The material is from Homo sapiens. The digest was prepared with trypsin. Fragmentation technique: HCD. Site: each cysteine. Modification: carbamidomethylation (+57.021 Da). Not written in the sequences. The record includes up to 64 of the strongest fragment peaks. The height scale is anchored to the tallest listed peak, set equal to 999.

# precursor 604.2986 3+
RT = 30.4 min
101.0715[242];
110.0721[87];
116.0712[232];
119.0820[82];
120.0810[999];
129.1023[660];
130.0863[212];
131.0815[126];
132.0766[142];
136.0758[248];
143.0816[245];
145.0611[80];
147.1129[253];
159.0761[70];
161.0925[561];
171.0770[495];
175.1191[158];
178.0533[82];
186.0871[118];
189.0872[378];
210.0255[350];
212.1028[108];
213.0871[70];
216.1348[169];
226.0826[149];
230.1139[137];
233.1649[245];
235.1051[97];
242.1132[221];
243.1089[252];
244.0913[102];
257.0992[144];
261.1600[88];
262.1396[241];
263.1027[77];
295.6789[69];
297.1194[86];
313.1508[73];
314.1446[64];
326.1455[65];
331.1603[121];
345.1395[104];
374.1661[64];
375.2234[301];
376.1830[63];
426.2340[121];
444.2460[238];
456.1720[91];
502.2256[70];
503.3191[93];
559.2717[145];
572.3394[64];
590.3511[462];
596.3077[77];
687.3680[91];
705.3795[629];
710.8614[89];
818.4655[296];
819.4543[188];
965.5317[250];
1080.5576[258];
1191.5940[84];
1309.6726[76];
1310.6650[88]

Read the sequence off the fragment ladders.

Precursor: m/z 604.2986; charge: 3+; neutral mass: 1809.874 Da.

y ions in order from the C-terminus, measured from water plus a proton (19.018):
y1 147.1129: +128.0951 = K
y2 262.1396: +115.0267 = D
y3 375.2234: +113.0838 = L/I
y4 503.3191: +128.0957 = K
y5 590.3511: +87.0320 = S
y6 705.3795: +115.0284 = D
y7 818.4655: +113.0860 = L/I
y8 965.5317: +147.0662 = F
y9 1080.5576: +115.0259 = D
y11 1309.6726: +229.1150 = a gap that fits Q + T (order open)
The gap from the last y ion to the whole peptide (MH+) is 501.21, which corresponds to residues left unassigned

b ions in order from the N-terminus, measured from a proton (1.007):
b2 189.0872: +188.0799 = a gap that fits G + M, or S + T (order open)
b4 374.1661: +185.0789 = a gap that fits A + N, or G + Q (order open)
b5 502.2256: +128.0595 = Q

These singly charged ions give only part of the sequence: [188.0799 Da][185.0789 Da]Q[229.1150 Da]DFLDSKLDK. L is written for L/I.

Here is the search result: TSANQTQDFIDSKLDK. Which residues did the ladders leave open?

188.0799 Da is TS, whose residues add up to 188.080.
185.0789 Da is AN, whose residues add up to 185.080.
229.1150 Da is TQ, whose residues add up to 229.106.
Total: 1809.874 Da calculated, 1809.874 Da from the precursor.

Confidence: firm
Fragment ions:
mz,ion
101.0715,Q immonium
120.0810,F immonium
129.1023,y1-H2O+
130.0863,y1-NH3+
131.0815,int SA-CO
147.1129,y1+
159.0761,int SA
161.0925,a2+
171.0770,b2-H2O+
186.0871,int AN
189.0872,b2+
212.1028,int QT-H2O
216.1348,int SK
230.1139,int QT
233.1649,int FI-CO
242.1132,b3-H2O+
243.1089,int NQ
244.0913,int QD
261.1600,int FI
262.1396,y2+
263.1027,int DF
295.6789,y5++
313.1508,int DSK-H2O
314.1446,int ANQ
331.1603,int DSK
345.1395,int TQD
374.1661,b4+
375.2234,y3+
444.2460,int IDSK
502.2256,b5+
503.3191,y4+
572.3394,y5-H2O+
590.3511,y5+
687.3680,y6-H2O+
705.3795,y6+
818.4655,y7+
965.5317,y8+
1080.5576,y9+
1191.5940,y10-NH3+
1309.6726,y11+
1310.6650,y11+ isotope